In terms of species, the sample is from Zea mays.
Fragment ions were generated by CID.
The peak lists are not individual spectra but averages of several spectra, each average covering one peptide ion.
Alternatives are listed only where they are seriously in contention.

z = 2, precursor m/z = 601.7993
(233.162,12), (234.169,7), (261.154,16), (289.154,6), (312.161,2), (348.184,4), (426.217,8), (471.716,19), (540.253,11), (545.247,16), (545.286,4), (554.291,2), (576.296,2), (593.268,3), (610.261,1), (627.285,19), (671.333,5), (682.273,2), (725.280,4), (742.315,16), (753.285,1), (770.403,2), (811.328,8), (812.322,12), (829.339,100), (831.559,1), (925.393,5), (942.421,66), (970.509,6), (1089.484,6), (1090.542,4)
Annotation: y2 +NR 289.154, y3 +H 426.217, y4 +N 540.253, y5 +S 627.285, y6 +D 742.315, y7 +S 829.339, y8 +I 942.421, y8^2 471.716, y9 +F 1089.484, y9^2 545.247, b2 +LF 261.154, b5 +ISD 576.296, y5-17 610.261, y6-17 725.280, y7-18 811.328, y7-17 812.322, y8-17 925.393, a2 233.162, parent-17^2 593.268, int(FIS) 348.184
Best hit: LFISDSNHNR
Reliability: 0.99
Next best: n/a
Modifications: none
Bond coverage: 8 of 9